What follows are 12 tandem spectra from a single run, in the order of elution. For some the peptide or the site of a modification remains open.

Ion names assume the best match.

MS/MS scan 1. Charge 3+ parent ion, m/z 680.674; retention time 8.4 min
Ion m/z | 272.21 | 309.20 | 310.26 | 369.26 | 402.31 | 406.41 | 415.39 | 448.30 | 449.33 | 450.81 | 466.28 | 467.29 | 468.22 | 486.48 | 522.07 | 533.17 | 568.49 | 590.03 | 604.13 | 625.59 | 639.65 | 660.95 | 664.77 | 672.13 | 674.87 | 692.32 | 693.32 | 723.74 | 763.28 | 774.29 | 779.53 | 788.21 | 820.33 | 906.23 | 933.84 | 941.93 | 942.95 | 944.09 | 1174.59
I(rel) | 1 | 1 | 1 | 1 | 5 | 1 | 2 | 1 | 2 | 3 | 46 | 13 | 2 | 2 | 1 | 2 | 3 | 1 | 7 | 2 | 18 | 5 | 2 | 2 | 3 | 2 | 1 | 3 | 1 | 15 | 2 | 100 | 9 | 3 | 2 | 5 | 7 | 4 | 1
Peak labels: no assignments
Ranked matches: unassigned

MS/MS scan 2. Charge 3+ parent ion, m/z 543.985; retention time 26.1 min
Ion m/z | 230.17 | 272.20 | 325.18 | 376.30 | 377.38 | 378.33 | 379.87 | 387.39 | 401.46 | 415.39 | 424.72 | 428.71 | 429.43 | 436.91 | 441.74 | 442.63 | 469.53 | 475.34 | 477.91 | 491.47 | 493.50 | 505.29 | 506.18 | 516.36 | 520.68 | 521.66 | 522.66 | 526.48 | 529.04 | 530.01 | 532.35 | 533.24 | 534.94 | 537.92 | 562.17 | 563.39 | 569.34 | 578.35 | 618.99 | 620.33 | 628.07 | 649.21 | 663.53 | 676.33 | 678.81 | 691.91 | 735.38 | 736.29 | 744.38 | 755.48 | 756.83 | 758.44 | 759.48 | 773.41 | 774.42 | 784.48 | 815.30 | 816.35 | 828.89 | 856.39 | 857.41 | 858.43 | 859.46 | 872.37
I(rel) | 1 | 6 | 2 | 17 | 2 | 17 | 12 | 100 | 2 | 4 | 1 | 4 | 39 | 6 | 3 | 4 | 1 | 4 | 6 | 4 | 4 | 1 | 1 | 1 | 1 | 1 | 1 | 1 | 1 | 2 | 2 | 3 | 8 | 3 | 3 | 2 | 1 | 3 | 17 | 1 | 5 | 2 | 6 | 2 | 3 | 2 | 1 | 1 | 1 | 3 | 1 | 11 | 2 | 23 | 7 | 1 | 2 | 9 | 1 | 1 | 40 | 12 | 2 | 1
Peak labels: {"376.30": "y1", "475.34": "y2", "676.33": "y5", "773.41": "y6", "387.39": "y6^2", "436.91": "y7^2", "533.24": "b3", "758.44": "b5", "379.87": "b5^2", "857.41": "b6", "429.43": "b6^2", "477.91": "b7^2", "534.94": "b9^2", "578.35": "b10^2", "755.48": "y6-H2O", "378.33": "y6-H2O^2", "618.99": "b11-H2O^2", "377.38": "y1 13C", "759.48": "b5 13C", "774.42": "y6 13C", "858.43": "b6 13C"}
Ranked matches:
1. [TMT6plex]-ATMPQVPGGSVK[TMT6plex] (confidence 0.99)
Modifications: a TMT 6/10/11-plex tag on the N-terminus and a TMT 6/10/11-plex tag on K12
Calculated mass: 1628.9326 Da
Share of listed intensity explained: 77%
Order not fixed by the main ion series: A1-M3, P4-Q5

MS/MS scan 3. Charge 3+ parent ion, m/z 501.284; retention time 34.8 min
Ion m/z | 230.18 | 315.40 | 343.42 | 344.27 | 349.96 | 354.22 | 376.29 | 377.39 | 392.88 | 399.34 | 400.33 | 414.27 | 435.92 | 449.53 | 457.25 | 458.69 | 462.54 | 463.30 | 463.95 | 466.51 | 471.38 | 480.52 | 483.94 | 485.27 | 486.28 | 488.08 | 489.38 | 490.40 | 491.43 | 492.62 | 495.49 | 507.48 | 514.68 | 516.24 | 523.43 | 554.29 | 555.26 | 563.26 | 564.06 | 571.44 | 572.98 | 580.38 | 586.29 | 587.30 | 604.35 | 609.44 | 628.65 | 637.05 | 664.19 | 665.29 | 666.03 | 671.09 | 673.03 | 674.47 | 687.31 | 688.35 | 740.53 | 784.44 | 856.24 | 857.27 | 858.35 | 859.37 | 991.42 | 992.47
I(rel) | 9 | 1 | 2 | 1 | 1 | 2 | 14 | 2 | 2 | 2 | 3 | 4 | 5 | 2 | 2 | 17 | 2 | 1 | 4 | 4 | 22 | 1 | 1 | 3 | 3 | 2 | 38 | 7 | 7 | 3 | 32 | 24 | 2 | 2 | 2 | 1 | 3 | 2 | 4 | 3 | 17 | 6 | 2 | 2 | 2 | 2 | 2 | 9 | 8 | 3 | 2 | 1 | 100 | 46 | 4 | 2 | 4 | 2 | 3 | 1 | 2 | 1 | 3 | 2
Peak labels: {"376.29": "y1", "489.38": "y2", "784.44": "y5", "466.51": "y6^2", "580.38": "y8^2", "571.44": "b3", "507.48": "b7^2", "471.38": "y2-H2O", "495.49": "precursor-H2O^3", "377.39": "y1 13C", "490.40": "y2 13C"}
Ranked matches:
1. [TMT6plex]-INNFSADIK[TMT6plex], carrying a sodium ion in place of a proton (+21.982 Da) at an undetermined site (confidence 0.90)

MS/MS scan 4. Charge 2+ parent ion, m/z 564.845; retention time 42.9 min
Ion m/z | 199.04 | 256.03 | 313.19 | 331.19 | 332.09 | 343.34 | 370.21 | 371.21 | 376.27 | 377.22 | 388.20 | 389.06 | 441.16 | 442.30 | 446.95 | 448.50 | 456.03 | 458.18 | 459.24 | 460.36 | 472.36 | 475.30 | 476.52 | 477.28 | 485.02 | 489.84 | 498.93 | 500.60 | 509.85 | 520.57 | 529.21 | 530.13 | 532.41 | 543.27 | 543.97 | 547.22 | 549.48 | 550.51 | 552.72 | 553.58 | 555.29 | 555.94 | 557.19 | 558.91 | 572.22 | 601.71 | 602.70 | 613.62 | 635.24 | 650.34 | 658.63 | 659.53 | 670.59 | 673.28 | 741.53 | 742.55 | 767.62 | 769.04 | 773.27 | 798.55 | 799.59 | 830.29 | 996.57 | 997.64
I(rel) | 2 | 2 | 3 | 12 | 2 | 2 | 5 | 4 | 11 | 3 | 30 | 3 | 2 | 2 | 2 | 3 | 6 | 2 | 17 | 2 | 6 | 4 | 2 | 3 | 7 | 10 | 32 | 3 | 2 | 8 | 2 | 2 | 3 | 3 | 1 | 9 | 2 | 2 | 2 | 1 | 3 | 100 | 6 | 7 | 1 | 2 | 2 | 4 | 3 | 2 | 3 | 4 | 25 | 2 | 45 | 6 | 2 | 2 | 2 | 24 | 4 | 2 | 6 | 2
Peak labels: {"331.19": "y3", "388.20": "y4", "459.24": "y5", "673.28": "y7", "670.59": "b4", "741.53": "b5", "798.55": "b6", "996.57": "b8", "313.19": "y3-H2O", "370.21": "y4-H2O", "442.30": "y5-NH3", "555.29": "y6-NH3", "555.94": "precursor-H2O^2", "389.06": "y4 13C", "460.36": "y5 13C", "742.55": "b5 13C", "799.59": "b6 13C", "997.64": "b8 13C"}
Ranked matches:
1. [TMT6plex]-IITLAGPTN (confidence 0.99)
Modifications: a TMT 6/10/11-plex tag on the N-terminus
Calculated mass: 1127.6753 Da
Share of listed intensity explained: 61%
Order not fixed by the main ion series: I1-I2, T3-L4, P7-T8

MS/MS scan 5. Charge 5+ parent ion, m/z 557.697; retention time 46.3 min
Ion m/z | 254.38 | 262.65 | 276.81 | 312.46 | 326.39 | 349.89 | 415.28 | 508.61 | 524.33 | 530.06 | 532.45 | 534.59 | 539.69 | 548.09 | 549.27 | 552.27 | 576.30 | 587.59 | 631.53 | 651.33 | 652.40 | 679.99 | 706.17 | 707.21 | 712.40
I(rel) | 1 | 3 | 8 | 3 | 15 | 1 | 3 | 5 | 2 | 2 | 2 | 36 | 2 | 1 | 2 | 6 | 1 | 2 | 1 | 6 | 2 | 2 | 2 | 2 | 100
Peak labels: {"679.99": "y18^3", "712.40": "y19^3", "415.28": "b2", "552.27": "b3", "276.81": "b3^2", "651.33": "b4", "326.39": "b4^2", "652.40": "b4 13C"}
Ranked matches:
1. [TMT6plex]-GQHVPGSPFQFTVGPLGEGGAHK[TMT6plex] and a sodium ion in place of a proton (+21.982 Da), position not fixed by the fragments (confidence 0.40)

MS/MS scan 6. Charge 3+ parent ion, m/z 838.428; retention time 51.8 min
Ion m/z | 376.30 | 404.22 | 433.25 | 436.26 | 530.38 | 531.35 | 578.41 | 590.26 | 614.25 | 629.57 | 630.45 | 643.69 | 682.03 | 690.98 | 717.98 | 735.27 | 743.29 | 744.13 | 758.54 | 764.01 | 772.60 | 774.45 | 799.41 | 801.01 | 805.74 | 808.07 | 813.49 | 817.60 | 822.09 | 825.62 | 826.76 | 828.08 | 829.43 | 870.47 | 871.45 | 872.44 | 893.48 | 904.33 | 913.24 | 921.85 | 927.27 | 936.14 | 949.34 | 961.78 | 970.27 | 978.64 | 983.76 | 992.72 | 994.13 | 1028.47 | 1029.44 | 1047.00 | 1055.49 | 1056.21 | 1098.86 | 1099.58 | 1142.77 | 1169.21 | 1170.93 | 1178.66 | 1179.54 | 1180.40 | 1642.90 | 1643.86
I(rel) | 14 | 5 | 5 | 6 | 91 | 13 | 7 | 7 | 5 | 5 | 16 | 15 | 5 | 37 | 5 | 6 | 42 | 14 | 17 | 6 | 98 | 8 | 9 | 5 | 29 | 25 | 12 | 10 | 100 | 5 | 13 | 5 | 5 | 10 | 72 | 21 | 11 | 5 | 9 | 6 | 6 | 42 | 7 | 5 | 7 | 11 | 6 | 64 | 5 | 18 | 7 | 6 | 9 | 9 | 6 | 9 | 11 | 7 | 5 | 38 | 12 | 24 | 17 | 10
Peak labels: {"376.30": "y1", "433.25": "y2", "530.38": "y3", "643.69": "y4", "774.45": "y5", "871.45": "y6", "436.26": "y6^2", "743.29": "y11^2", "801.01": "y12^2", "921.85": "y14^2", "1055.49": "y17^2", "404.22": "b2", "614.25": "b4", "799.41": "b6", "1028.47": "b8", "1142.77": "b9", "690.98": "b11^2", "772.60": "b12^2", "1642.90": "b13", "822.09": "b13^2", "870.47": "b14^2", "936.14": "b15^2", "992.72": "b16^2", "682.03": "b11-H2O^2", "913.24": "y14-H2O^2 or b7", "531.35": "y3 13C", "872.44": "y6 13C", "1029.44": "b8 13C", "1643.86": "b13 13C"}
Ranked matches:
1. [TMT6plex]-SSPLGQNDNSEYVPMLPGK[TMT6plex] with a sodium ion in place of a proton (+21.982 Da); the site is not settled (confidence 0.90)

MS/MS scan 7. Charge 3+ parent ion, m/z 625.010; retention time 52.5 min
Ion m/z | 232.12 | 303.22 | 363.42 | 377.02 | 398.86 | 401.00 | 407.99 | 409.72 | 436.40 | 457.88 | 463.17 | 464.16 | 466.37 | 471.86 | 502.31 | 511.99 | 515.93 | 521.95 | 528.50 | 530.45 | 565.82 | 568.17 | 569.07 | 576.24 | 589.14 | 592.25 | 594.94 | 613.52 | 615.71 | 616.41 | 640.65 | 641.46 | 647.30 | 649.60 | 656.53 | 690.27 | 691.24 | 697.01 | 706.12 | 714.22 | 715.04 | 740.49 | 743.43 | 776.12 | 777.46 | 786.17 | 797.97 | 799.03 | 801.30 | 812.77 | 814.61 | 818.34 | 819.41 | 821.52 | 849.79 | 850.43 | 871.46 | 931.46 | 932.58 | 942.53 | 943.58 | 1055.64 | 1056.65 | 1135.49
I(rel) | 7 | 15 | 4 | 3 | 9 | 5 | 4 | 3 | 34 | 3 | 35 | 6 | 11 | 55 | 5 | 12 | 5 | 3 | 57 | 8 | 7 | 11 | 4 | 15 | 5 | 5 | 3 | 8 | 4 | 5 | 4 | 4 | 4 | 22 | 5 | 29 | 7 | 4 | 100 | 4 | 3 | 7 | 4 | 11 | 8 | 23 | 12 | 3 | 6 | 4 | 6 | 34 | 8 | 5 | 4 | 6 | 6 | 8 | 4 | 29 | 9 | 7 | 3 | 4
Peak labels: {"232.12": "y2", "303.22": "y3", "463.17": "y4", "576.24": "y5", "690.27": "y6", "818.34": "y7", "409.72": "y7^2", "931.46": "y8", "466.37": "y8^2", "530.45": "y10^2", "565.82": "y11^2", "656.53": "b4", "743.43": "b5", "814.61": "b6", "871.46": "b7", "436.40": "b7^2", "942.53": "b8", "471.86": "b8^2", "1055.64": "b9", "528.50": "b9^2", "649.60": "b11^2", "706.12": "b12^2", "786.17": "b13^2", "821.52": "b14^2", "801.30": "y7-NH3", "464.16": "y4 13C", "691.24": "y6 13C", "819.41": "y7 13C", "932.58": "y8 13C", "943.58": "b8 13C", "1056.65": "b9 13C"}
Ranked matches:
1. [TMT6plex]-ILEASAGAIQNLC[Carbamidomethyl]AGR (confidence 0.99)
Modifications: a TMT 6/10/11-plex tag on the N-terminus and carbamidomethylation on C13
Calculated mass: 1872.0090 Da
Share of listed intensity explained: 76%
Order not fixed by the main ion series: I1-A4, G15-R16

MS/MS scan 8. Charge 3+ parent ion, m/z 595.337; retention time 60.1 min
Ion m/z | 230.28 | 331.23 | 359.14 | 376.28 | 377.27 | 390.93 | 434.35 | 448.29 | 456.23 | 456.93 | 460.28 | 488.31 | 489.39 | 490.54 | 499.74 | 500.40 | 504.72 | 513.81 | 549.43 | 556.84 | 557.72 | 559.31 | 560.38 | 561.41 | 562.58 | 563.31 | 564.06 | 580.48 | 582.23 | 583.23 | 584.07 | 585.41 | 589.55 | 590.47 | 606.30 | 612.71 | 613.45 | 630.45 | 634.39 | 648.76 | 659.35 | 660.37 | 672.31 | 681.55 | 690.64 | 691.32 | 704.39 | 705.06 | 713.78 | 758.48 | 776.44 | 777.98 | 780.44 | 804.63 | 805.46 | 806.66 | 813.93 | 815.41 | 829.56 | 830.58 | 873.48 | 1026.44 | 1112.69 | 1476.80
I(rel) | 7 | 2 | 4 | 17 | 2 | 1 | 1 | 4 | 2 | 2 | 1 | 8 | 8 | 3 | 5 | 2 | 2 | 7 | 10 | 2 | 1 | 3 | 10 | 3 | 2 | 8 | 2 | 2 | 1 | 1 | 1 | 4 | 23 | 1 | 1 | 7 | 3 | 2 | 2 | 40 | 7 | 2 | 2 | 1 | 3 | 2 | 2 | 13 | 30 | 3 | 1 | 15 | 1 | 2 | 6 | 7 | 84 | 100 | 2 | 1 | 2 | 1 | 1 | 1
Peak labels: no assignments
Ranked matches: unidentified

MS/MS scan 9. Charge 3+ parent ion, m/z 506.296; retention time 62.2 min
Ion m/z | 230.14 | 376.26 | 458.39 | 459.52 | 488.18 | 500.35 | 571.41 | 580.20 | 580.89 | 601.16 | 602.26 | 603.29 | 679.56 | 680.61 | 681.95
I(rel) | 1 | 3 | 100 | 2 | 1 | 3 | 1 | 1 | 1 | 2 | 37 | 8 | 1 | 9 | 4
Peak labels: {"376.26": "y1", "602.26": "y3", "458.39": "b7^2", "500.35": "precursor-H2O^3", "603.29": "y3 13C"}
Ranked matches:
1. [TMT6plex]-SGIDFGSLLK[TMT6plex] with a sodium ion in place of a proton (+21.982 Da) (unlocalised) (confidence 0.30)

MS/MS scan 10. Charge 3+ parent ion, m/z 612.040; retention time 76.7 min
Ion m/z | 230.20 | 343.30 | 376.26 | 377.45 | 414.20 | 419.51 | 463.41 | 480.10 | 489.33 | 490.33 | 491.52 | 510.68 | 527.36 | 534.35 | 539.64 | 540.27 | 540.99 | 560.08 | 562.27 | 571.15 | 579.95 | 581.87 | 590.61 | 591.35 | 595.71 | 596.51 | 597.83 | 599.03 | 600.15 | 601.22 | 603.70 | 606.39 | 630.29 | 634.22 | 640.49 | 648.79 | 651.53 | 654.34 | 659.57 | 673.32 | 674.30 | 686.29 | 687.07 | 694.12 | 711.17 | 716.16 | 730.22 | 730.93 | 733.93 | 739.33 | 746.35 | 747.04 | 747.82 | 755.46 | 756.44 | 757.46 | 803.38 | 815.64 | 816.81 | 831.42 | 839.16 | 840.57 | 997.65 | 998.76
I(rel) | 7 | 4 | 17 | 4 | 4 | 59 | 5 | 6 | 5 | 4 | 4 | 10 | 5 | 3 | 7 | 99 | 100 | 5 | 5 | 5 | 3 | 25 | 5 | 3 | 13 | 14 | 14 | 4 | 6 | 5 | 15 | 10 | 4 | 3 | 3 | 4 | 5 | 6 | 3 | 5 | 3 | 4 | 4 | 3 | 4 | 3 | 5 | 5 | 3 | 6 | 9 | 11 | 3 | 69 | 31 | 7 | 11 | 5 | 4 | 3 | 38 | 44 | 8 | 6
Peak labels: {"376.26": "y1", "489.33": "y2", "815.64": "y5", "540.27": "y7^2", "597.83": "y8^2", "654.34": "y9^2", "746.35": "y11^2", "343.30": "b1", "414.20": "b2", "527.36": "b3", "640.49": "b4", "755.46": "b5", "510.68": "b7^2", "606.39": "precursor-H2O^3", "377.45": "y1 13C", "756.44": "b5 13C"}
Ranked matches:
1. [TMT6plex]-IAILDIEPQTLK[TMT6plex] with a sodium ion in place of a proton (+21.982 Da) (unlocalised) (confidence 0.90)

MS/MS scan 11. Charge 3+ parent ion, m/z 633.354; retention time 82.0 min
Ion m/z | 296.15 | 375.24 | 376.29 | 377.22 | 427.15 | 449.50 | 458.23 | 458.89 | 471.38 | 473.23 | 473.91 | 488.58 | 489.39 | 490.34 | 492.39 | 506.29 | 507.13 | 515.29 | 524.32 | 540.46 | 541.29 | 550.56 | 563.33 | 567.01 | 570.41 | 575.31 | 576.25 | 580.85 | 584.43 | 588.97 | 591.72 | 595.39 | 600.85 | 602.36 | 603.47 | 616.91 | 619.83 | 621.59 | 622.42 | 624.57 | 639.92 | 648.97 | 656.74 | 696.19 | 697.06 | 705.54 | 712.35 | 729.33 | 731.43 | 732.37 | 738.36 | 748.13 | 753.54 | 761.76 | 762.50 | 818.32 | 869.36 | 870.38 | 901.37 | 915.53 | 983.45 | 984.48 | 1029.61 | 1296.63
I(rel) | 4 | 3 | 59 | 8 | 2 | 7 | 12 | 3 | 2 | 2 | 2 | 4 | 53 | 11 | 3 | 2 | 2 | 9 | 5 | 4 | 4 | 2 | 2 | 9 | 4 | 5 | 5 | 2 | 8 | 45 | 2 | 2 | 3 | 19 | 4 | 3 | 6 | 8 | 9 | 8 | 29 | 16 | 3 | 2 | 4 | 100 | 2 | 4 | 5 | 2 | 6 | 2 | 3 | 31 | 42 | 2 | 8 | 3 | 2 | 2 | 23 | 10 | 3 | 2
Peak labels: {"376.29": "y1", "489.39": "y2", "602.36": "y3", "731.43": "y4", "915.53": "y6", "458.23": "y6^2", "1029.61": "y7", "515.29": "y7^2", "580.85": "y8^2", "524.32": "b2", "738.36": "b4", "869.36": "b5", "983.45": "b6", "492.39": "b6^2", "1296.63": "b9", "648.97": "b9^2", "705.54": "b10^2", "575.31": "b8-H2O^2", "639.92": "b9-H2O^2", "584.43": "b8^2 or y3-H2O", "761.76": "b11^2 or y11^2", "490.34": "y2 13C", "603.47": "y3 13C", "732.37": "y4 13C", "870.38": "b5 13C", "984.48": "b6 13C"}
Ranked matches:
1. [TMT6plex]-FFDVMNPSEILK[TMT6plex] (confidence 0.99)
Modifications: a TMT 6/10/11-plex tag on the N-terminus and a TMT 6/10/11-plex tag on K12
Calculated mass: 1897.0425 Da
Share of listed intensity explained: 66%
Order not fixed by the main ion series: F1-F2, D3-V4, P7-S8

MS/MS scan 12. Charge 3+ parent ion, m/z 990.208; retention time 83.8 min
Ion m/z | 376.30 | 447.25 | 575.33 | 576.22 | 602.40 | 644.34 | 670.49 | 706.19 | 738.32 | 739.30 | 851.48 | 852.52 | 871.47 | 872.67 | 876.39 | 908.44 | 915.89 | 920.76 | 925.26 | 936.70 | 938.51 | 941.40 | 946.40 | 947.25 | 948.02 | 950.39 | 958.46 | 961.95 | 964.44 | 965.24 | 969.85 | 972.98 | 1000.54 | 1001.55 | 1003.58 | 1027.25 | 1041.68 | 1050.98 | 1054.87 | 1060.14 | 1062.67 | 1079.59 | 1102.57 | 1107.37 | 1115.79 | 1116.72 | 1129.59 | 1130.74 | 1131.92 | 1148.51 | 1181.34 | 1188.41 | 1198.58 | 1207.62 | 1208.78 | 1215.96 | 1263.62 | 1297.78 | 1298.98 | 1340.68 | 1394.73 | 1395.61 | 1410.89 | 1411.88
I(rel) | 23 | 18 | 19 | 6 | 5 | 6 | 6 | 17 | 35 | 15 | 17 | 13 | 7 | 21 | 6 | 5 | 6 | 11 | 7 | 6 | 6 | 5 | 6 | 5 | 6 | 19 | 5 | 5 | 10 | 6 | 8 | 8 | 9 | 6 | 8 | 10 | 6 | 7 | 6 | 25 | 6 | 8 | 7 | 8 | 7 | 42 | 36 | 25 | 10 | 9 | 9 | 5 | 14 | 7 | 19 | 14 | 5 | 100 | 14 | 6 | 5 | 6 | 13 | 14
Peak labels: {"376.30": "y1", "447.25": "y2", "575.33": "y3", "738.32": "y4", "851.48": "y5", "964.44": "y6", "1079.59": "y7", "1207.62": "y8", "920.76": "y14^2", "644.34": "b4", "871.47": "b6", "1000.54": "b7", "1129.59": "b8", "1410.89": "b11", "706.19": "b11^2", "1198.58": "a9", "576.22": "y3 13C", "739.30": "y4 13C", "965.24": "y6 13C", "1001.55": "b7 13C", "1130.74": "b8 13C", "1411.88": "b11 13C"}
Ranked matches:
1. [TMT6plex]-AMLVNLEEPLASTYQDILYQAK[TMT6plex] (confidence 0.99)
Modifications: a TMT 6/10/11-plex tag on the N-terminus and a TMT 6/10/11-plex tag on K22
Calculated mass: 2967.6033 Da
Share of listed intensity explained: 40%
Order not fixed by the main ion series: A1-V4, N5-L6, P9-A11, S12-Y14

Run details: Species: Homo sapiens. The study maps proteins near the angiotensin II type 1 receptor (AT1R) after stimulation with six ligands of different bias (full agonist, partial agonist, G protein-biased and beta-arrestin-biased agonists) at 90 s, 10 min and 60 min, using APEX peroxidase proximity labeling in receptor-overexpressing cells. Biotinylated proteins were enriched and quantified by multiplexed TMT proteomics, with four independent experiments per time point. Sample details: material: cells (streptavidin-enriched proximity-labeled proteins); genotype: doxycycline-inducible AT1R-APEX overexpression; extract: biotin-streptavidin enrichment; method: TMT multiplexed labeling, Orbitrap. The peptides come from proteins digested with trypsin. Tandem mass spectra were obtained by CID. Fragment tolerance: 0.5 m/z.